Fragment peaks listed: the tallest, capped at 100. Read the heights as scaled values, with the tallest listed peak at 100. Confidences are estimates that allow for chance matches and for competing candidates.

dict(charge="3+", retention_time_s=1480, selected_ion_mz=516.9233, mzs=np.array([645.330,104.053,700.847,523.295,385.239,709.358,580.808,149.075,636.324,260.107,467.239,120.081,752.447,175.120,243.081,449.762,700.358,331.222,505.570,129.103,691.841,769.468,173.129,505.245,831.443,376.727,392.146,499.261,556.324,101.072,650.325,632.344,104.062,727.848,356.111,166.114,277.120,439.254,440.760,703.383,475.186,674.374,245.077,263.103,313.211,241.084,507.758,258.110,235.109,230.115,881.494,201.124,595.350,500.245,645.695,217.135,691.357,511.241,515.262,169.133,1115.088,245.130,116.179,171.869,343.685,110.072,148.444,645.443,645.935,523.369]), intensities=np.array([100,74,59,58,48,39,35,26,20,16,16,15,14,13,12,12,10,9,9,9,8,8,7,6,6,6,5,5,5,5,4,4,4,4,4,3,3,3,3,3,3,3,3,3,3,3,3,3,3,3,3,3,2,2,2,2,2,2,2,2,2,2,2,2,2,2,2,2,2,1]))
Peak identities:
175.120 → y1+ +R
331.222 → y2+ +R
166.114 → y2++
769.468 → y6+
385.239 → y6++
449.762 → y7++ +E
523.295 → y8++ +F
580.808 → y9++ +D
645.330 → y10++ +E
709.358 → y11++ +Q
260.107 → b2+ +MQ
313.211 → y2-H2O+
556.324 → y4-NH3+
752.447 → y6-NH3+
376.727 → y6-NH3++
881.494 → y7-NH3+
440.760 → y7-H2O++
636.324 → y10-H2O++
700.358 → y11-H2O++
700.847 → y11-NH3++
243.081 → b2-NH3+
230.115 → internal QE-CO
235.109 → internal DF-CO
245.077 → internal ED
258.110 → internal QE
263.103 → internal DF
277.120 → internal FE
392.146 → internal EDF
439.254 → internal EPVL
101.072 → immonium Q
104.053 → immonium M
120.081 → immonium F
Assignment: MQEDFEPVLERR [0.99]
Formula: C66H105N19O22S; Monoisotopic mass: 1547.7402 Da; Error: +5.1 ppm; Backbone bonds with an ion: 8 of 11; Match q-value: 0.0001; Residues the ladder does not order: P7-E10

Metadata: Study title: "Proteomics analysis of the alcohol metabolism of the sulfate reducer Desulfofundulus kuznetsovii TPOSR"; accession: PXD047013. Sample from Desulfofundulus sp. TPOSR. Cell pellets sonicated in Tris-HCl, reduced (DTT), denatured (urea), alkylated (acrylamide), protein aggregation capture on magnetic beads, trypsin digestion, C8 cleanup; nanoLC C18 50 min gradient, Orbitrap Exploris 480 MS/MS, label-free quantification. Proteins were proteolysed with trypsin. How were the spectra acquired? On Orbitrap Exploris 480, using HCD.